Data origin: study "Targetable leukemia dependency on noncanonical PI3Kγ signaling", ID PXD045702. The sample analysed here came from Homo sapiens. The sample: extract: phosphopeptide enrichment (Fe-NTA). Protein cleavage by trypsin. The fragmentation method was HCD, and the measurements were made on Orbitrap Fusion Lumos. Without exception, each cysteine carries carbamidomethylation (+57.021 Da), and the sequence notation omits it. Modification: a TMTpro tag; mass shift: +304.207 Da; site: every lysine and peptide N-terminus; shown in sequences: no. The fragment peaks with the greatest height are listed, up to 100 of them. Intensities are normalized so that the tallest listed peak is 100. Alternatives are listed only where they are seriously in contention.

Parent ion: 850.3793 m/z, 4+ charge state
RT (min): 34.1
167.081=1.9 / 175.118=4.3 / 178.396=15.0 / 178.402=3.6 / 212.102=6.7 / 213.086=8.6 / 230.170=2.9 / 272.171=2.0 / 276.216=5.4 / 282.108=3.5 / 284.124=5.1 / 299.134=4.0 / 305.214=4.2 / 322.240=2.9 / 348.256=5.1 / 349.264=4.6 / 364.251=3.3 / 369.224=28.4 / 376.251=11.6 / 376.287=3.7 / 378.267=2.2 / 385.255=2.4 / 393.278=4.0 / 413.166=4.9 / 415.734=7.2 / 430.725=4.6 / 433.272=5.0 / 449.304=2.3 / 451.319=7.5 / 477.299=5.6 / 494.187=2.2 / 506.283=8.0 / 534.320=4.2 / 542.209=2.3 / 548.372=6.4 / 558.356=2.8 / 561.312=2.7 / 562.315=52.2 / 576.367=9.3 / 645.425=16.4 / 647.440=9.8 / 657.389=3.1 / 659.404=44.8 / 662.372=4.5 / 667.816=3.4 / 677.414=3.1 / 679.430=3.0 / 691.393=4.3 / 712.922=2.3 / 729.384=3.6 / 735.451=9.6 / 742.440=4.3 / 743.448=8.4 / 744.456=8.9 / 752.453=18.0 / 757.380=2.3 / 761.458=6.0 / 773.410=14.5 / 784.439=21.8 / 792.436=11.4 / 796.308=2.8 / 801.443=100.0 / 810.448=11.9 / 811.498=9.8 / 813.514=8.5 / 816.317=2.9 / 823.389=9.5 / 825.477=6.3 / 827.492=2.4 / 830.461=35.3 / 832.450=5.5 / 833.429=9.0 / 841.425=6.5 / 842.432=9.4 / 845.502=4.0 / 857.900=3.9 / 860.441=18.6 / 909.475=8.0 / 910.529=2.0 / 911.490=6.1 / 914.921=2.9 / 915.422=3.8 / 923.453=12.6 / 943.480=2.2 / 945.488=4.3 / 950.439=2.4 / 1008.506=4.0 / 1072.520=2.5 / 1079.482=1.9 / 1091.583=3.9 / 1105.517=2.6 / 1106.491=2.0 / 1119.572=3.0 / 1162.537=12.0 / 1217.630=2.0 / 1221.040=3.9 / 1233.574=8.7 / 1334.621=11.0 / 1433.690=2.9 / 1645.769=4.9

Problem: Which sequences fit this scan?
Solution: AGEPNSPDAEEANS[Phospho]PDVTAGCDPAGVHPPR [99%]

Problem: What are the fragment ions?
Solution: 175.118 (y1), 272.171 (y2), 284.124 (internal GEP), 299.134 (internal PNS), 305.214 (cleaved tag), 348.256 (a1), 369.224 (y3), 376.251 (b1), 413.166 (internal PDAE), 415.734 (y8(2+)), 433.272 (b2), 506.283 (y4), 534.320 (a3), 542.209 (internal PDAEE), 562.315 (b3), 662.372 (y6), 667.816 (y13(2+)), 773.410 (b5), 823.389 (y16(2+)), 830.461 (y8), 832.450 (a6), 842.432 (b6-H2O), 857.900 (y17-H3PO4(2+)), 860.441 (b6), 914.921 (y18-H3PO4(2+)), 915.422 (y18-H3PO4(2+) isotope), 945.488 (y9), 950.439 (y19-H3PO4(2+)), 1072.520 (b8), 1079.482 (y21-H3PO4(2+)), 1105.517 (y10), 1162.537 (y11), 1221.040 (y24-H3PO4(2+)), 1233.574 (y12), 1334.621 (y13), 1433.690 (y14), 1645.769 (y16)

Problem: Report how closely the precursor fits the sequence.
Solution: Expected m/z 850.3783; deviation +1.1 ppm.

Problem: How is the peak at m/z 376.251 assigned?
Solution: That peak, m/z 376.251, is b1: the first residue (A), charge 1+.